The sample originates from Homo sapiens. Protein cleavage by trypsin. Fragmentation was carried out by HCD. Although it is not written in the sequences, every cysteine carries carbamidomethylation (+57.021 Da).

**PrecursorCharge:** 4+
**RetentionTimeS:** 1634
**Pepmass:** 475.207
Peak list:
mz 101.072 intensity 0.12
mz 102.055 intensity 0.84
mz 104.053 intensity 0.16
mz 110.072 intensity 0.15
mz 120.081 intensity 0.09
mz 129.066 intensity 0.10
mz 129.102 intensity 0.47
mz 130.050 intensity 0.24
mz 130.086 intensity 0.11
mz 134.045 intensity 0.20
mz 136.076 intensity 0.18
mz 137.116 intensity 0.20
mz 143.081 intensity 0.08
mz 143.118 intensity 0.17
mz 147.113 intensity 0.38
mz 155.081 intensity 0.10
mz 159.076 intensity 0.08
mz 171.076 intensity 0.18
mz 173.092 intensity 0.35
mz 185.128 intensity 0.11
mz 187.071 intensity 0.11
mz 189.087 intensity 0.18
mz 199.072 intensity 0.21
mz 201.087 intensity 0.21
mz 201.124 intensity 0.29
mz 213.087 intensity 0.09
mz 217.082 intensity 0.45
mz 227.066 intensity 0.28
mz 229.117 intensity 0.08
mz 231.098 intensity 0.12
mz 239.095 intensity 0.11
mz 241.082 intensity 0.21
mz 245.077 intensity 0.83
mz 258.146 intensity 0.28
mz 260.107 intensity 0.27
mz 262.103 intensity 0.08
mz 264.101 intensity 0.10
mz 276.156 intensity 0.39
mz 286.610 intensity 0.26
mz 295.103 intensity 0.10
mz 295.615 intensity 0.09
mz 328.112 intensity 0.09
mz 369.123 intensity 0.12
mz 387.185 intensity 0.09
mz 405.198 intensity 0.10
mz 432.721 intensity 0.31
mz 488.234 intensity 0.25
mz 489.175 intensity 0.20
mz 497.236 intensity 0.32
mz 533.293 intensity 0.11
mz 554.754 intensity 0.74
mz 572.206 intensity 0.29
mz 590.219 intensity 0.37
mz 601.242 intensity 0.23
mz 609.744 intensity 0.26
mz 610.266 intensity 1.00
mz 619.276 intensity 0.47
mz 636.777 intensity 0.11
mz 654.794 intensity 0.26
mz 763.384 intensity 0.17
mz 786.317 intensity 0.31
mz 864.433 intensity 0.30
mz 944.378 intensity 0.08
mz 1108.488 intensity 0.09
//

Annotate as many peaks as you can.
Imm-Q 101.07; Imm-E 102.06; Imm-M 104.05; y1-H2O 129.10; y1-NH3 130.09; y1 147.11; TA-H2O internal 155.08; TA internal 173.09; DT-CO internal 189.09; DT-H2O internal 199.07; AE internal 201.09; ET-H2O internal 213.09; DT internal 217.08; EN[Deamidated]-H2O internal 227.07; ET internal 231.10; EN[Deamidated] internal 245.08; y2-H2O 258.15; b2 260.11; y2 276.16; y3-H2O 387.19; y3 405.20; y7++ 432.72; y8-H2O++ 488.23; b4 489.18; y8++ 497.24; y4 533.29; y9++ 554.75; b5-H2O 572.21; b5 590.22; y10-H2O++ 610.27; y10++ 619.28; y11++ 654.79; y6 763.38; y7 864.43; y9 1108.49

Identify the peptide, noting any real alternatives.
MQNDTAEN[Deamidated]ETTEKEEK
How sure: confident, 99%

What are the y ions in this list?
y1, y2, y3, y4, y6, y7, y8, y9, y10 and y11.

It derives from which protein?
Caldesmon (CALD1, Q05682), residues 137 to 152.

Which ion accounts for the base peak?
Ion: y10-H2O++. m/z: 610.266. Corresponds to the last 10 residues (ENETTEKEEK), charge 2+ after loss of water.